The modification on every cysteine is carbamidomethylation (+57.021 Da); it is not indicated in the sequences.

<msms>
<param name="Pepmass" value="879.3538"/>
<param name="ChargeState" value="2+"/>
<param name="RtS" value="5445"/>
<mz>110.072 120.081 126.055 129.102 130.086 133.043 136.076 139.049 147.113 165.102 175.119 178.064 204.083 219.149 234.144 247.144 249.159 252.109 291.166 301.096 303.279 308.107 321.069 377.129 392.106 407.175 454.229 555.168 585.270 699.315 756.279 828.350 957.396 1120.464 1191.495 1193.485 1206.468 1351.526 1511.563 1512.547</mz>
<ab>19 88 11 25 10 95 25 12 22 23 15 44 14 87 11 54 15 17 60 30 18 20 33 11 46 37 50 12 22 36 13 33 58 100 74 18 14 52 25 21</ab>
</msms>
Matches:
1. VFCCAYEENMYGSK: firm, 99%
Mods: only the fixed ones
Calculated monoisotopic mass: 1756.6895 Da
Mass error: +2.0 ppm
Matched intensity: 79%
Bond coverage: 12 of 13
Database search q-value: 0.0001
Protein: Gamma-aminobutyric acid type B receptor subunit 2 (GABBR2, O75899)
Explained peaks:
1120.464	y9
133.043	imm. C(cam)
120.081	imm. F
219.149	a2
1191.495	y10
291.166	y3
957.396	y8
247.144	b2
1351.526	y11
454.229	y4
392.106	internal-CCA
407.175	b3
699.315	y6
321.069	internal-CC
828.350	y7
1511.563	y12
136.076	imm. Y
129.102	y1-H2O
585.270	y5
147.113	y1
308.107	internal-FC
756.279	y12++
555.168	internal-CCAY
234.144	y2
130.086	y1-NH3

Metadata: The sample material stems from Homo sapiens. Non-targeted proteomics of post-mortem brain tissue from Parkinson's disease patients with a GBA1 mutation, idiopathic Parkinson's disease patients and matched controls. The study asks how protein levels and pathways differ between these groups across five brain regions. Experimental condition: material: brain tissue; clinical group: idiopathic Parkinson's disease. Digestion enzyme: trypsin. Instrument: Q Exactive HF; fragmentation: HCD.